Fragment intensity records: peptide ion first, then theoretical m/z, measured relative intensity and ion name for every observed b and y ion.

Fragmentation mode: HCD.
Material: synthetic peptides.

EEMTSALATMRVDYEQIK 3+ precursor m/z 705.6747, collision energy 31
147.113 287 y_1+
259.092 325 b_2+
260.197 212 y_2+
388.255 43 y_3+
641.827 186 y_10++
677.345 564 y_11++
680.361 159 y_5+
733.887 554 y_12++
769.406 499 y_13++
795.388 33 y_6+
812.922 937 y_14++
863.446 999 y_15++
928.966 478 y_16++
1282.646 32 y_10+

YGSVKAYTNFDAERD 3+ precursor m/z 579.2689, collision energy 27
134.045 32 y_1+
221.092 235 b_2+
245.616 15 y_4++
290.146 65 y_2+
303.130 31 y_5++
308.124 57 b_3+
376.664 113 y_6++
385.198 20 b_7++
407.193 23 b_4+
419.188 189 y_3+
433.686 16 y_7++
435.721 25 b_8++
490.226 709 y_4+
492.743 79 b_9++
566.277 31 b_10++
605.253 999 y_5+
623.791 16 b_11++
665.307 131 y_11++
714.841 58 y_12++
752.321 453 y_6+
758.357 232 y_13++
769.388 170 b_7+
786.868 435 y_14++
866.364 172 y_7+
870.436 149 b_8+
984.479 264 b_9+
1130.475 29 y_9+
1201.512 49 y_10+

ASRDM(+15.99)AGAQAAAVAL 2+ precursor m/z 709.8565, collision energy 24
132.102 10 y_1+
203.139 81 y_2+
302.207 44 y_3+
315.178 7 b_3+
353.153 1 b_7++
373.245 19 y_4+
388.671 2 b_8++
430.204 2 b_4+
444.282 8 y_5+
452.701 37 b_9++
488.219 195 b_10++
515.319 7 y_6+
523.738 577 b_11++
559.256 999 b_12++
577.240 10 b_5+
608.791 420 b_13++
643.377 4 y_7+
644.309 144 b_14++
648.277 15 b_6+
705.298 9 b_7+
776.336 21 b_8+
904.394 33 b_9+
975.431 34 b_10+
1046.468 53 b_11+
1117.505 137 b_12+
1216.574 39 b_13+
1287.611 4 b_14+

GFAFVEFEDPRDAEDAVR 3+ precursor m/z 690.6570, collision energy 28
175.119 23 y_1+
205.097 299 b_2+
276.134 341 b_3+
345.224 52 y_3+
423.203 103 b_4+
460.251 10 y_4+
466.233 9 y_8++
514.760 999 y_9++
522.271 56 b_5+
572.273 33 y_10++
636.794 52 y_11++
651.314 19 b_6+
660.331 19 y_6+
710.329 223 y_12++
774.850 619 y_13++
775.358 433 y_7+
824.384 605 y_14++
897.918 372 y_15++
933.437 290 y_16++
1028.512 20 y_9+
1042.452 11 b_9+

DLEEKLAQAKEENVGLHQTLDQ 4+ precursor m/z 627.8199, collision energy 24
147.076 278 y_1+
229.118 58 b_2+
262.103 46 y_2+
358.161 15 b_3+
487.203 11 b_4+
533.274 11 b_14+++
678.348 63 b_18+++
692.851 16 b_12++
712.031 319 b_19+++
728.383 30 b_6+
749.725 154 b_20+++
749.873 62 b_13++
788.068 999 b_21+++
799.407 37 b_14++
799.420 37 b_7+
1067.542 15 b_19++

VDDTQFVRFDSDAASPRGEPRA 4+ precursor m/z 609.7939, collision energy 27
215.103 141 b_2+
330.130 43 b_3+
343.209 121 y_3+
391.717 5 y_7++
431.177 25 b_4+
470.752 7 y_9++
481.241 9 b_8++
506.270 97 y_10++
544.601 76 y_15+++
559.236 7 b_5+
563.784 10 y_11++
577.624 65 y_16+++
607.300 50 y_12++
612.288 5 b_10++
626.647 175 y_17+++
664.813 19 y_13++
669.333 187 y_18+++
703.015 212 y_19+++
738.347 25 y_14++
741.358 768 y_20+++
779.700 999 y_21+++
783.040 10 b_21+++

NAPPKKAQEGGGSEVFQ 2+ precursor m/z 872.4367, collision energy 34
147.076 761 y_1+
186.087 356 b_2+
283.140 368 b_3+
294.145 999 y_2+
380.193 19 b_4+
393.213 47 y_3+
522.256 15 y_4+
611.812 35 b_13++
636.383 48 b_6+
676.334 212 b_14++
725.868 59 b_15++
731.370 13 y_14++
779.897 180 y_15++
799.402 18 b_16++
815.415 13 y_16++
835.478 48 b_8+
964.521 55 b_9+
1021.543 23 b_10+
1078.564 20 b_11+
1135.585 25 b_12+
1222.617 19 b_13+
1351.660 86 b_14+
1364.680 16 y_13+
1450.729 101 b_15+
1461.733 85 y_14+
1558.786 102 y_15+

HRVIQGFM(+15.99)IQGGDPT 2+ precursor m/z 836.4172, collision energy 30
120.066 11 y_1+
217.118 999 y_2+
294.167 65 b_2+
332.145 63 y_3+
393.236 39 b_3+
419.738 45 b_7++
446.188 39 y_5+
493.255 225 b_8++
506.320 148 b_4+
549.797 52 b_9++
574.247 59 y_6+
613.827 123 b_10++
634.378 150 b_5+
642.338 37 b_11++
670.848 24 b_12++
687.331 27 y_7+
691.400 29 b_6+
728.362 285 b_13++
776.888 31 b_14++
838.468 102 b_7+
985.504 74 b_8+
1098.588 83 b_9+
1226.646 81 b_10+
1283.668 23 b_11+
1340.689 23 b_12+
1455.716 148 b_13+